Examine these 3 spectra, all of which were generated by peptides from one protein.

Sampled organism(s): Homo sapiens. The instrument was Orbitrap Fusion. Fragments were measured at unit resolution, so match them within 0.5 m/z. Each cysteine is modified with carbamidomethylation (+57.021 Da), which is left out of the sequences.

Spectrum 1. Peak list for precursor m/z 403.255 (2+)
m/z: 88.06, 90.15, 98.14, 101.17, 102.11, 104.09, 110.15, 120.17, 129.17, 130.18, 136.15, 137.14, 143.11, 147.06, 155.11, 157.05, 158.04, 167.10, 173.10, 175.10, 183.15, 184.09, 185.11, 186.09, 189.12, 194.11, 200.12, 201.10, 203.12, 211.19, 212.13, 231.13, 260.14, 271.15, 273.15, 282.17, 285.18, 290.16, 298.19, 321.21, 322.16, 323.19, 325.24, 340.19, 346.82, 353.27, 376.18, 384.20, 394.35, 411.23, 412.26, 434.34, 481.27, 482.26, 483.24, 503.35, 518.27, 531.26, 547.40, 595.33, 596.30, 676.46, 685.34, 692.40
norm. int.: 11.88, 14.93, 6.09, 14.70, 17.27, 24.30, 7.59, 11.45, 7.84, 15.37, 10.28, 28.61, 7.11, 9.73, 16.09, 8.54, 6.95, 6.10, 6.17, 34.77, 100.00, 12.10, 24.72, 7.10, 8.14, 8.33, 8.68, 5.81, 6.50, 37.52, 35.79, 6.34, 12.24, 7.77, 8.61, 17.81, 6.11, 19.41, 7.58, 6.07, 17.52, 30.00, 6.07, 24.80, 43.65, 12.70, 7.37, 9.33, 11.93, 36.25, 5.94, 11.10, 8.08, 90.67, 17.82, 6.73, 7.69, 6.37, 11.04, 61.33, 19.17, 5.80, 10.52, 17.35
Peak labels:
ion	m/z
a2	183.15
y5	482.26
y6	595.33
y7++	346.82
b2	211.19
y4	411.23
y3-NH3	323.19
y1-H2O	137.14
y3	340.19
y6 13C	596.30
y5 13C	483.24
y3-H2O	322.16
y7	692.40
y1	155.11
parent-H2O++	394.35
y2-H2O or b2-NH3	194.11
y6++	298.19
y4 13C	412.26
Leading candidate: LPLAAQGK(+8)
Conf.: 99%

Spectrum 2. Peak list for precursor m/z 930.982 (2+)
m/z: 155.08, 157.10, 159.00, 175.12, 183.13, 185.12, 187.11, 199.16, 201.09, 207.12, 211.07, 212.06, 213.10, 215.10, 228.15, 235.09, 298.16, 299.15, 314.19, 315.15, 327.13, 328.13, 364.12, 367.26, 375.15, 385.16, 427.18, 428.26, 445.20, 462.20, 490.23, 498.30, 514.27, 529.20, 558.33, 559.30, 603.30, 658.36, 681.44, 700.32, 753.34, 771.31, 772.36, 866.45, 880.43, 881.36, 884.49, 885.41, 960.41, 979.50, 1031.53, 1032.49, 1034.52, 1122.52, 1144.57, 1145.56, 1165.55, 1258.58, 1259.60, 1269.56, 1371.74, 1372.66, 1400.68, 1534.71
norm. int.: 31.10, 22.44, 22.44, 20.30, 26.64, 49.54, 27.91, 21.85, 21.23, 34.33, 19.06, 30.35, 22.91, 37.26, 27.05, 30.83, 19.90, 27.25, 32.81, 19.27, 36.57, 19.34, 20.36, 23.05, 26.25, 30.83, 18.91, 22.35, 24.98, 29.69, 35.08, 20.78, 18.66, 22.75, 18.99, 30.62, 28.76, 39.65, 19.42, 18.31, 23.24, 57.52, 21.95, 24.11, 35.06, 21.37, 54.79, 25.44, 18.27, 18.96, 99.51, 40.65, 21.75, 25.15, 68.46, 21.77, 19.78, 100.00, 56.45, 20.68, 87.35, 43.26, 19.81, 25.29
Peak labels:
ion	m/z
y10	1258.58
y8	1031.53
y11	1371.74
y9	1144.57
y6	771.31
y10 13C	1259.60
y7	884.49
y1 or a2	185.12
y11 13C	1372.66
y8 13C	1032.49
y5	658.36
b3	327.13
b4	490.23
y4	559.30
a4	462.20
b5	603.30
y2 or a3	299.15
y7 13C	885.41
y12 or a13	1534.71
y7-H2O	866.45
y6-H2O	753.34
b2	213.10
y3	428.26
y6 13C	772.36
y9 13C	1145.56
b6-NH3	700.32
b8-NH3	960.41
Leading candidate: DPNYLNLFIIVMENR(+10)
Conf.: 99%

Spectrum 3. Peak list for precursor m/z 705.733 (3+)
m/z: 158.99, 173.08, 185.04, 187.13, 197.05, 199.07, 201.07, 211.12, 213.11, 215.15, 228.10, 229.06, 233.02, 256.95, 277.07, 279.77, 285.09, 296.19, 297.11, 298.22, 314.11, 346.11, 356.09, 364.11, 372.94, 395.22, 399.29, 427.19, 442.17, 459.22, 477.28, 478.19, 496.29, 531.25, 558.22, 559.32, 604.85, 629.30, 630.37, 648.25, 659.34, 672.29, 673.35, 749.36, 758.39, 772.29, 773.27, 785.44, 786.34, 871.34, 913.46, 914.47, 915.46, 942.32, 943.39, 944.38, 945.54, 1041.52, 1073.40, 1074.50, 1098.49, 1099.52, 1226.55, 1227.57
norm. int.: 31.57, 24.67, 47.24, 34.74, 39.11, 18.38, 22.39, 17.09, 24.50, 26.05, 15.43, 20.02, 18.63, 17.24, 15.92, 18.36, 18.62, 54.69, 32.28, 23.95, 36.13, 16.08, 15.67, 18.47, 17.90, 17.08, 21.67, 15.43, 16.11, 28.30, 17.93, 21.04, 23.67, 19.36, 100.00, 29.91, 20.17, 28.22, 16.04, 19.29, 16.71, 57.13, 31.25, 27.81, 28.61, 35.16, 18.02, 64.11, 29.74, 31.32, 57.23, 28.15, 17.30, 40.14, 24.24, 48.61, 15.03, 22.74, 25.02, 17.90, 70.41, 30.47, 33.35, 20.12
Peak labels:
ion	m/z
y4	558.22
y9	1098.49
y6	785.44
y7	913.46
y5	672.29
y1	185.04
b2-H2O	197.05
b3	314.11
a2	187.13
y10	1226.55
y5 13C	673.35
y9 13C	1099.52
y4 13C	559.32
y6 13C	786.34
y7 13C	914.47
b2	215.15
y8	1041.52
y10 13C	1227.57
y4++	279.77
b6-H2O	659.34
b4	427.19
Leading candidate: ITVLYSLVQGQQLNPYLR(+10)
Conf.: 99%

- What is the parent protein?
  Ubiquitin-protein ligase E3A (UBE3A, Q05086).

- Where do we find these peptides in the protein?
  DPNYLNLFIIVMENR (280-294), LPLAAQGK (316-323), ITVLYSLVQGQQLNPYLR (507-524).

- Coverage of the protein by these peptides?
  41 of 875 amino acid residues (5%).